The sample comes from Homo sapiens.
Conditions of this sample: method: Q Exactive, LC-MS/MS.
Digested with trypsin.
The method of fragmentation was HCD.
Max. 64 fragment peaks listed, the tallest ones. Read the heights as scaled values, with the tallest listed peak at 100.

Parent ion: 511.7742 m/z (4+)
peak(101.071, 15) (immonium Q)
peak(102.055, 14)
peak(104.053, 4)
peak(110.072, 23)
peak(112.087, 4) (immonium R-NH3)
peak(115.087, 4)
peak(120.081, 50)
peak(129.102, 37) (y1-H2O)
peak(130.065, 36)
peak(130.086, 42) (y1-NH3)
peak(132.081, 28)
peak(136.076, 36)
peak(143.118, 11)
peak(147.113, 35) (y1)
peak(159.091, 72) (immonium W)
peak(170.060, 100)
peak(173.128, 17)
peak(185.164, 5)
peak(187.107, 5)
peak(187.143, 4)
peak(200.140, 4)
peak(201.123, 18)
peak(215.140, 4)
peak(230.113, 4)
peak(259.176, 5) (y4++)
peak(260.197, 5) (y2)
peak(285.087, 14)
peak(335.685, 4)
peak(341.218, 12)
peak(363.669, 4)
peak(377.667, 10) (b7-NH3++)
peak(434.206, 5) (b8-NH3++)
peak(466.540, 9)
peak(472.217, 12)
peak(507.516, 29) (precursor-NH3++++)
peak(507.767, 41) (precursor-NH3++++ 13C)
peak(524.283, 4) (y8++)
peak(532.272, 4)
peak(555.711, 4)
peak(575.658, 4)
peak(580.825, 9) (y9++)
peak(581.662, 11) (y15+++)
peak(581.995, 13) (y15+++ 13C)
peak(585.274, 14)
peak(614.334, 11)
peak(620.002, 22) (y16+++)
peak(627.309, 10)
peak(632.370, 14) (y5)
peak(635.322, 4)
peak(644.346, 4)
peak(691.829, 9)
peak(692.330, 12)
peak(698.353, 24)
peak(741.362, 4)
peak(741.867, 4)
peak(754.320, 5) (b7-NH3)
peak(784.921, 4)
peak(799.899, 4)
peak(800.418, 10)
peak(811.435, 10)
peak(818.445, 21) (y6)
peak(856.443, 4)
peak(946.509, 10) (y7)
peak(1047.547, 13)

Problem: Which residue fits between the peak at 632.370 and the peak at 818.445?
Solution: A residue mass of 186.079, that of tryptophan (W), matches the observed gap of 186.075.

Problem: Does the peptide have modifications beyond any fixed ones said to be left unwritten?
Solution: None.

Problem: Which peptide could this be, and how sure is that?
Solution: WDGARNAILTQWDRTLK - very high, 99%